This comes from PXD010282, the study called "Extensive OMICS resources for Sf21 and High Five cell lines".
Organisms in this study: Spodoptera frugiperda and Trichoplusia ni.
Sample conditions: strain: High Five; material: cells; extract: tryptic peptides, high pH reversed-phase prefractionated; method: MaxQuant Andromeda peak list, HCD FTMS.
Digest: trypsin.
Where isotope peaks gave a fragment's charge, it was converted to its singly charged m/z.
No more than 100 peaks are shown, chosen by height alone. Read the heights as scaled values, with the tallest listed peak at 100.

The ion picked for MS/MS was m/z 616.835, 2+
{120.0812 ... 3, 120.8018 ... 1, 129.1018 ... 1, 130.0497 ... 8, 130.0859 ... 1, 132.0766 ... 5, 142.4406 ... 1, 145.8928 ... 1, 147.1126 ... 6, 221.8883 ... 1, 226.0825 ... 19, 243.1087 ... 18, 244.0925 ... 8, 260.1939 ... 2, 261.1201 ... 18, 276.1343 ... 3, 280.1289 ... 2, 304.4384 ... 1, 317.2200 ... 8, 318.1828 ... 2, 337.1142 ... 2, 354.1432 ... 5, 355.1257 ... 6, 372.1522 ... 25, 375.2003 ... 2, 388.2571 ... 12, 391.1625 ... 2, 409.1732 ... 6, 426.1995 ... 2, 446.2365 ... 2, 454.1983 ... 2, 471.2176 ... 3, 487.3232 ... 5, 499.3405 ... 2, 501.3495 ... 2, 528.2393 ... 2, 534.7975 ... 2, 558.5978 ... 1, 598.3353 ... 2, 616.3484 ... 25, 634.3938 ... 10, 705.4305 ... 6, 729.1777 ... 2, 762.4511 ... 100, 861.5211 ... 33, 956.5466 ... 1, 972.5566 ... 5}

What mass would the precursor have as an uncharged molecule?
In daltons, 1231.655, from (m/z − 1.00728) × 2.

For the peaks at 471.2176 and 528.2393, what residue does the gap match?
The peaks are 57.0217 apart, matching glycine (G) with residue mass 57.0215.

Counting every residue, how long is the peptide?
It contains 12 residues.

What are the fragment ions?
y1 +K at 147.1126 | y2 +L at 260.1939 | y3 +G at 317.2200 | y4 +A at 388.2571 | y5 +V at 487.3232 | y6 +F at 634.3938 | y7 +A at 705.4305 | y8 +G at 762.4511 | y9 +V at 861.5211 | b1 +[Acetyl]-S at 130.0497 | b2 +N at 244.0925 | b3 +Q at 372.1522 | b4 +V at 471.2176 | b5 +G at 528.2393 | y1-H2O at 129.1018 | y1-NH3 at 130.0859 | y10-NH3 at 972.5566 | b2-H2O at 226.0825 | b3-H2O at 354.1432 | b3-NH3 at 355.1257 | b4-NH3 at 454.1983 | internal-NQ at 243.1087 | internal-GAF at 276.1343 | internal-AFV at 318.1828 | internal-VGAF at 375.2003 | imm. F at 120.0812

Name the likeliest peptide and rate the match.
#1 [Acetyl]-SNQVGAFVAGLK [99%]

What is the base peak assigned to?
Ion y8 is the peak at m/z 762.4511: the last 8 residues (GAFVAGLK), charge 1+.

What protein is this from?
Serine/threonine-protein kinase TOR (SFRICE_000979, A0A2H1WT31, Spodoptera frugiperda), residues 2 to 13; number of other genes with the same peptide: 2.